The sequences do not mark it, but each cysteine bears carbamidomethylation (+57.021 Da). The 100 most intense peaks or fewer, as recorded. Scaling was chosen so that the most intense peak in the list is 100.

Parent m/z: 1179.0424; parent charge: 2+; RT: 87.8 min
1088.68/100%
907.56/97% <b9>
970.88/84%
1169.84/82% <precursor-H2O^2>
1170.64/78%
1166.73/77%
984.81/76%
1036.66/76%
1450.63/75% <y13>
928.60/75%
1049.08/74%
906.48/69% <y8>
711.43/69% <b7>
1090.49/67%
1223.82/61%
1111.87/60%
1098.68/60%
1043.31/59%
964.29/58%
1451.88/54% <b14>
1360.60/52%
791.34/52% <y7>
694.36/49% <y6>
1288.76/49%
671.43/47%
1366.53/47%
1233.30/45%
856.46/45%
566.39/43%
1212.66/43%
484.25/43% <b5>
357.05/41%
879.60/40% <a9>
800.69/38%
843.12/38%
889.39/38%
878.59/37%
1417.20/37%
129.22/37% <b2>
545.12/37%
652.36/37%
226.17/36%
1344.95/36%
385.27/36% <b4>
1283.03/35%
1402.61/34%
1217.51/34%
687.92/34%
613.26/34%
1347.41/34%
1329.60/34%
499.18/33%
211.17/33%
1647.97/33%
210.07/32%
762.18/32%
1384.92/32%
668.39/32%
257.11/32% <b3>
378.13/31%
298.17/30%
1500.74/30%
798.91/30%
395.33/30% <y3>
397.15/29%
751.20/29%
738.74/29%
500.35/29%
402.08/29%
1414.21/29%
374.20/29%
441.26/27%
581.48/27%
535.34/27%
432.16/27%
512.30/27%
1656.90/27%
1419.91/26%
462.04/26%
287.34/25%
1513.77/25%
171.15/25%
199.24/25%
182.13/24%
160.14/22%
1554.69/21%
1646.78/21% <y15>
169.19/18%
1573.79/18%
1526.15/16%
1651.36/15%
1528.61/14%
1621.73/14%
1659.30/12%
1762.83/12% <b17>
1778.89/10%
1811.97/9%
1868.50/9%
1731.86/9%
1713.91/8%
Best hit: GAQQVNLPVPEGCTDPVAENFD (prob. 0.99)
PTMs: only the fixed ones
Molecular formula: C100H153N27O37S
Error: +2.6 ppm
From protein: Ribulose bisphosphate carboxylase/oxygenase activase, chloroplastic (RCA, P10896)
Residues: 439-460
Organism: Arabidopsis thaliana

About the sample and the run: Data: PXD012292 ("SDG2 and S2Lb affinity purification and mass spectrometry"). Sample source (organism): Arabidopsis thaliana. The sample: material: seedlings; time: 10 days old. Digestion enzyme: trypsin. MS instrument: Orbitrap Fusion. Low-resolution MS/MS; allow 0.5 m/z on fragment masses.